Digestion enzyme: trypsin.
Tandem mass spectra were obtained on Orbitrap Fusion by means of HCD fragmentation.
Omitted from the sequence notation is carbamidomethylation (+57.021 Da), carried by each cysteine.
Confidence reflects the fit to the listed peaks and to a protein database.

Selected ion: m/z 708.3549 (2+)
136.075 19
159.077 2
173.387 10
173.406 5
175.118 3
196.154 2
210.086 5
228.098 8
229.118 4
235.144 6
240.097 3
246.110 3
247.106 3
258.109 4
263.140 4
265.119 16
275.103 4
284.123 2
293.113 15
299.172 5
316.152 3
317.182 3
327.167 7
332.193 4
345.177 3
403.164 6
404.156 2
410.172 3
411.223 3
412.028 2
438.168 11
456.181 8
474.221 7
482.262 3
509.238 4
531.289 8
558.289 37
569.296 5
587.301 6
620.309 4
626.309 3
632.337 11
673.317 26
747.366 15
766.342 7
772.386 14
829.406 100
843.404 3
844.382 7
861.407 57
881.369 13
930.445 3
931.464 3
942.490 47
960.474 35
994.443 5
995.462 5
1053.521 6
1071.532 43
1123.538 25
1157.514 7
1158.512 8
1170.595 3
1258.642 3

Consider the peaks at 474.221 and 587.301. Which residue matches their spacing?
The residue mass of leucine or isoleucine (L/I) is 113.084, which matches the gap of 113.080.

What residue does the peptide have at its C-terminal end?
Lysine (K).

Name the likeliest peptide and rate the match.
ASSVELGVDPEGGAK, secure

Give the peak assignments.
829.41  y9
942.49  y10
1071.53  y11
558.29  y6
673.32  y7
1123.54  b12-H2O
772.39  y8
228.10  b3-H2O
327.17  b4-H2O
474.22  b5
1053.52  y11-H2O
587.30  b6
569.30  b6-H2O
332.19  y4
620.31  y13-H2O^2+
229.12  internal VE
316.15  internal SVE
317.18  a4
1170.60  y12
246.11  b3
626.31  b7-H2O
345.18  b4
284.12  internal PEG
159.08  b2

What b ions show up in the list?
b2, b3, b4, b5 and b6.